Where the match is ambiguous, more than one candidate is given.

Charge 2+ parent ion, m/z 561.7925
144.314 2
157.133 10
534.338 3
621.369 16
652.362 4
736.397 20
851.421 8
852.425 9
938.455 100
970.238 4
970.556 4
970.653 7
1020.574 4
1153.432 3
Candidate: AISDDSIFVR [0.99]
PTMs: none | Elemental formula: C49H79N13O17 | Precursor error: -1.1 ppm | Matched intensity: 81% | Bond coverage: 5 of 9 | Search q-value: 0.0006 | Precursor neutral mass: 1121.570 Da
Identified fragments: 157.133 [a2], 534.338 [y4], 621.369 [y5], 736.397 [y6], 851.421 [y7], 938.455 [y8]

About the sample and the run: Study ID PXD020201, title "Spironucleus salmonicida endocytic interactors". Sample source (organism): Spironucleus salmonicida. Sample details: extract: native anti-HA co-immunoprecipitation eluate. enzyme=trypsin. MS/MS acquired on Orbitrap Fusion Lumos.